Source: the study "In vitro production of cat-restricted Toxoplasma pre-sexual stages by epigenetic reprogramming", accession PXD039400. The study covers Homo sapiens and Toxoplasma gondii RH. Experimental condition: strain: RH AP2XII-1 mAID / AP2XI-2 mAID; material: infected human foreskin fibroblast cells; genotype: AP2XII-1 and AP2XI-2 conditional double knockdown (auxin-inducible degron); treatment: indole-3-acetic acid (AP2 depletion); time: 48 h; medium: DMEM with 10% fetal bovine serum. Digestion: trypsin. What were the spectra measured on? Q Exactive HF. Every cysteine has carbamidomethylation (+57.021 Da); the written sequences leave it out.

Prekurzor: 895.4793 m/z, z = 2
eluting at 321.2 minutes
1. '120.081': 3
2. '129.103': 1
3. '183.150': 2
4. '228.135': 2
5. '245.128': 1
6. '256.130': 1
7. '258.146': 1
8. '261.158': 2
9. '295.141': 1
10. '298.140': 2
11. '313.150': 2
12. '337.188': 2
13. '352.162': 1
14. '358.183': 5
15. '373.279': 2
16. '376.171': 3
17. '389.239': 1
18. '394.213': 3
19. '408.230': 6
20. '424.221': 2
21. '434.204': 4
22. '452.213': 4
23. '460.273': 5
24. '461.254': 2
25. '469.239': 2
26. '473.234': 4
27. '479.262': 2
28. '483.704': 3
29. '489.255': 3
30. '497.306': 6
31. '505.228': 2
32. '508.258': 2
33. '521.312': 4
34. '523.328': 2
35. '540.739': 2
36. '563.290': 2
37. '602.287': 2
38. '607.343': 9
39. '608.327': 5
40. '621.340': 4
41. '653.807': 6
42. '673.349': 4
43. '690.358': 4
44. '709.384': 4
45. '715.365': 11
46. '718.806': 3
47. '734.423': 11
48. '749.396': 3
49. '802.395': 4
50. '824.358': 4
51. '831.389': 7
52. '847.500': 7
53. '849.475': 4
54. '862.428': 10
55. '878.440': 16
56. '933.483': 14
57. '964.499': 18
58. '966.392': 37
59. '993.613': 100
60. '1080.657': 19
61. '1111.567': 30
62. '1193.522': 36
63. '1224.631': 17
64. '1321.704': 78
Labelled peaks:
389.239	y3 +LEK
460.273	y4 +A
607.343	y5 +F
849.475	y7 +EL
964.499	y8 +D
1111.567	y9 +F
1321.704	y11 +PI
469.239	b5
258.146	y2-18
337.188	b4-18
452.213	b5-17
129.103	a2
256.130	GPT internal
295.141	PTN-18 internal
313.150	PTN internal
505.228	IFDE internal
715.365	PIFDEL internal
120.081	Imm-F
Call: VGPTNPIFDELFALEK (0.99)
Modifications: none; Calculated monoisotopic mass: 1788.9298 Da; Error: +8.0 ppm; Matched intensity: 31%; Backbone bonds with an ion: 7 of 15; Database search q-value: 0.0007; From protein: 26S proteasome non-ATPase regulatory subunit,putative (BN1205_073380, B9PKI5); Precursor neutral mass: 1788.944 Da